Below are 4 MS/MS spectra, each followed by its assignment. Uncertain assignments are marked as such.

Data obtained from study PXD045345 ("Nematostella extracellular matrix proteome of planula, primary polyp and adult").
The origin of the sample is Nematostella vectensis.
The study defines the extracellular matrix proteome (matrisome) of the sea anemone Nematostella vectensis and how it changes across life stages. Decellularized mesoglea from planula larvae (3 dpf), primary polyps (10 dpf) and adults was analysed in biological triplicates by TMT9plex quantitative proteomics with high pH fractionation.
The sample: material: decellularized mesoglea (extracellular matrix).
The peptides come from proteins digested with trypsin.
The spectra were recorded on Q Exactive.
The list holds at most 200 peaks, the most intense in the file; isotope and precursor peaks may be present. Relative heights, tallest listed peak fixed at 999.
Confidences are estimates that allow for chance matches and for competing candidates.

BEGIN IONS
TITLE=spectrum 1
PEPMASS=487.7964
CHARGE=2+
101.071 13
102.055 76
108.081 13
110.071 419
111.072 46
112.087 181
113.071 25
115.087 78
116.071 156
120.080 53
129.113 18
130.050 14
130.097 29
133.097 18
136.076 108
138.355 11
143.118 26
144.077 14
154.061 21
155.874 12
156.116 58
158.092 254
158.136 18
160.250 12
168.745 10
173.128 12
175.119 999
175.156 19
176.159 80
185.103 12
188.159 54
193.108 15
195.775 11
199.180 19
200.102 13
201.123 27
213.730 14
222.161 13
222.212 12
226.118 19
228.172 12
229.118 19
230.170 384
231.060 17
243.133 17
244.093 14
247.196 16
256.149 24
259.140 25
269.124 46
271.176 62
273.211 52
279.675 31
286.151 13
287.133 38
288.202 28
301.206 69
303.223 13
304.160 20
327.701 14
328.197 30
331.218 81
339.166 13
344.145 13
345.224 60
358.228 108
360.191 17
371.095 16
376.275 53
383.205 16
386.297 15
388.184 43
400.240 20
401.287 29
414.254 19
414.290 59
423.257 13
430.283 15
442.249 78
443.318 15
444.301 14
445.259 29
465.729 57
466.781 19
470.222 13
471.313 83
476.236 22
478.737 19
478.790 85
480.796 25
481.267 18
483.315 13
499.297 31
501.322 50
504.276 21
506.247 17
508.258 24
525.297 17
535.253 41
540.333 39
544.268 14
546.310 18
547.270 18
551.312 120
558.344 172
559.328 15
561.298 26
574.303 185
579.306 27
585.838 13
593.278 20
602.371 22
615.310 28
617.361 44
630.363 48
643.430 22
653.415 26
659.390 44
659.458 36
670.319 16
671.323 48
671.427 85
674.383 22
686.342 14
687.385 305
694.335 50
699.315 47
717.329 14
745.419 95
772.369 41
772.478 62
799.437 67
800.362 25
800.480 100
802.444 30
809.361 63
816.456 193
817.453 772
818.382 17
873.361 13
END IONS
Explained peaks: 175.119 -> y1; 288.202 -> y2; 345.224 -> y3; 561.298 -> y5; 674.383 -> y6; 301.206 -> b1; 414.290 -> b2; 501.322 -> b3; 630.363 -> b4; 687.385 -> b5; 158.092 -> y1-17; 271.176 -> y2-17; 328.197 -> y3-17; 544.268 -> y5-17; 483.315 -> b3-18; 273.211 -> a1; 386.297 -> a2; 602.371 -> a4; 659.390 -> a5; 478.790 -> precursor-18^2+; 102.055 -> immonium E; 112.087 -> immonium R-17; 129.113 -> immonium R; 230.170 -> cleaved tag
Best hit: [TMT6plex]-AISEGLR [70%]

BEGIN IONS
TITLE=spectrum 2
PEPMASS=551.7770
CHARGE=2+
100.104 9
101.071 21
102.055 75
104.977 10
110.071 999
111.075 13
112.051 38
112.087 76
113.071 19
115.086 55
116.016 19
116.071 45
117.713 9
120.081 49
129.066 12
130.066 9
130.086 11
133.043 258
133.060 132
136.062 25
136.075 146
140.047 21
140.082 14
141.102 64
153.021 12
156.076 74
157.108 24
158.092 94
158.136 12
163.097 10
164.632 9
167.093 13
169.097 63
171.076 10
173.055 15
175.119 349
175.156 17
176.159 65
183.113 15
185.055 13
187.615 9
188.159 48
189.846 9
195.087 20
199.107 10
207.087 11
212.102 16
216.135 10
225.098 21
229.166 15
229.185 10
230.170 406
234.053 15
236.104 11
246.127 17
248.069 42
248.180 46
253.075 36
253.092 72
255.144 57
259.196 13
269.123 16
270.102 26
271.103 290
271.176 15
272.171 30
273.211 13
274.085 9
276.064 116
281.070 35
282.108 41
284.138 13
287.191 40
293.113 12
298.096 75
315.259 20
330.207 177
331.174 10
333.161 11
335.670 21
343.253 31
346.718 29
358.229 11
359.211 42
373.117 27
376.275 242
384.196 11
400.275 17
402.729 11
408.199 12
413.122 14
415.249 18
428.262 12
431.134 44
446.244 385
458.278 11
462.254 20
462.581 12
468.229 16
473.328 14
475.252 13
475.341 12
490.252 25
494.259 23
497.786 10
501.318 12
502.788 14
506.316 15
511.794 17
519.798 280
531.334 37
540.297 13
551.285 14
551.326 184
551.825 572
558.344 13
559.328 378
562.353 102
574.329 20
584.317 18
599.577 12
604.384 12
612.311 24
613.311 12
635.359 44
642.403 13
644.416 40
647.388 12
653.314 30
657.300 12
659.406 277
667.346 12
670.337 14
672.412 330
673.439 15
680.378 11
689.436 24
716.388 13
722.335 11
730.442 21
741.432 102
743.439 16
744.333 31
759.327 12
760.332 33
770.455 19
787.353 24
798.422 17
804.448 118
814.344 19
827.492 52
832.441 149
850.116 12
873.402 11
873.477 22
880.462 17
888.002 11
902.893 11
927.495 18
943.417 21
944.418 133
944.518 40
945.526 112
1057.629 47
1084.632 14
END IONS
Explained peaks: none
Best hit: no reliable match

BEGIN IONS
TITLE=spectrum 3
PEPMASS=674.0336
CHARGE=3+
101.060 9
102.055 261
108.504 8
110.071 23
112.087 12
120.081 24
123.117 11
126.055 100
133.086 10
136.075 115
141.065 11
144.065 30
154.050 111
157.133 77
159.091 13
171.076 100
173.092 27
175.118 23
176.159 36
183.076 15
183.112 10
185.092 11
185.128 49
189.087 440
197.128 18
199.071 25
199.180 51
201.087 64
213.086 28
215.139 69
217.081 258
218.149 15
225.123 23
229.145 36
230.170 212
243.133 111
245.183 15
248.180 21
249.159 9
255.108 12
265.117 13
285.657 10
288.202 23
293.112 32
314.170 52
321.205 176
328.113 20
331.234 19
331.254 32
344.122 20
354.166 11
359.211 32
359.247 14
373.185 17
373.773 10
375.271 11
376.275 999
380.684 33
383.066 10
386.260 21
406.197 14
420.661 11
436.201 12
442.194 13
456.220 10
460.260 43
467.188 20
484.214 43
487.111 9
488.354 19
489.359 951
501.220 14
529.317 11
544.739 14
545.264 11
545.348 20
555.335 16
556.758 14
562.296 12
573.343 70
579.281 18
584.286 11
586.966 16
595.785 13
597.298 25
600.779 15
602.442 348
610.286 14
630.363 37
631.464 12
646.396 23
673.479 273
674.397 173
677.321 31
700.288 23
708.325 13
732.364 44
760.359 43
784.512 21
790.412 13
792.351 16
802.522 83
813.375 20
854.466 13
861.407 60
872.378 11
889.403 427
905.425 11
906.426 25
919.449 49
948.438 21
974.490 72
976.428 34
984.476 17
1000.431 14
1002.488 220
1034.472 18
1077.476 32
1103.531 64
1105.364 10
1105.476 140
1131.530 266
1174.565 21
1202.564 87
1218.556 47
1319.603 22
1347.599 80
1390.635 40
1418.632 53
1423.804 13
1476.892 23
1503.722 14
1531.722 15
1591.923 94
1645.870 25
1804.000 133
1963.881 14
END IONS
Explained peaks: none
Best hit: no reliable match

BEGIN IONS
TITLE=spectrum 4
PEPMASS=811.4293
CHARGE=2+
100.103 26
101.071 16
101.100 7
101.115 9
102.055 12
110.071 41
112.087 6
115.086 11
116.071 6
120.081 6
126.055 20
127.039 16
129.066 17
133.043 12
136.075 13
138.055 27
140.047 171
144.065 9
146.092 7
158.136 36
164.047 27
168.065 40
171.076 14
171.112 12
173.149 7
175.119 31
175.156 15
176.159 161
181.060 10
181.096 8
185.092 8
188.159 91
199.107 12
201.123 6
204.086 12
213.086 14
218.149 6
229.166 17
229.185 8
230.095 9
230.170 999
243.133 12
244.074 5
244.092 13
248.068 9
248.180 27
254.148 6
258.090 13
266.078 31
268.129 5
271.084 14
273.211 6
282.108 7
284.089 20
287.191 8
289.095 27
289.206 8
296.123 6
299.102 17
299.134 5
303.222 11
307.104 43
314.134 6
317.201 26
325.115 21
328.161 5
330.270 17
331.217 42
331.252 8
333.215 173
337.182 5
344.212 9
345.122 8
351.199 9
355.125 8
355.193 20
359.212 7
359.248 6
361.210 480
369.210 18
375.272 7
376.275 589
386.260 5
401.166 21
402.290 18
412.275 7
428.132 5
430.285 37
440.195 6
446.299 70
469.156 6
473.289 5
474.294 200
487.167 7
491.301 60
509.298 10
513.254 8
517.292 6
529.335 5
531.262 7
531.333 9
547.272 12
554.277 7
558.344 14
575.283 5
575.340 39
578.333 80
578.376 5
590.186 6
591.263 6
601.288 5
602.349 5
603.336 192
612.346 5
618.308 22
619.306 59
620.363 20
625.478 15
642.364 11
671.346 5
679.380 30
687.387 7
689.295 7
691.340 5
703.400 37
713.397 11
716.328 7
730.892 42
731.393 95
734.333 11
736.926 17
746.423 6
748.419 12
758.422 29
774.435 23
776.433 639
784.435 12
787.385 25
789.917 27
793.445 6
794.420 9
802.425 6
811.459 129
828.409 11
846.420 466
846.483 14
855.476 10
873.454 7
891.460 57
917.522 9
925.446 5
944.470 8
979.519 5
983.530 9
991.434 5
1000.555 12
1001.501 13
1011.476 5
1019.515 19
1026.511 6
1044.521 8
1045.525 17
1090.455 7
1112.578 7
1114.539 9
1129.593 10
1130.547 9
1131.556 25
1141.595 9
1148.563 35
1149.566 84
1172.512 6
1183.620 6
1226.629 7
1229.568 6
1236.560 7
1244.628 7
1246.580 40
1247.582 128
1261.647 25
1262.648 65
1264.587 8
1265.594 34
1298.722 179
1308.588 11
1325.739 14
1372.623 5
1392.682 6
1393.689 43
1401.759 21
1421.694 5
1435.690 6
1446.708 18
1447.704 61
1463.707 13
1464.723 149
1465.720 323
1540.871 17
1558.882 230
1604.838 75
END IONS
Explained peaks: 376.275 -> y1; 491.301 -> y2; 776.433 -> y5; 891.460 -> y6; 1261.647 -> y9; 361.210 -> b1; 618.308 -> b3; 731.393 -> b4; 846.420 -> b5; 1131.556 -> b8; 1246.580 -> b9; 359.248 -> y1-17; 473.289 -> y2-18; 758.422 -> y5-18; 873.454 -> y6-18; 1244.628 -> y9-17; 601.288 -> b3-17; 828.409 -> b5-18; 333.215 -> a1; 703.400 -> a4; 802.425 -> precursor-18^2+; 296.123 -> PTD-18 internal; 314.134 -> PTD internal; 401.166 -> DSPT internal; 101.071 -> immonium Q; 102.055 -> immonium E; 230.170 -> cleaved tag
Best hit: [TMT6plex]-MEQIDSPTDK[TMT6plex] [40%]; alternatively [TMT6plex]-MEQIDPSTDK[TMT6plex] [10%]
The peaks leave doubt about the order of one residue pair.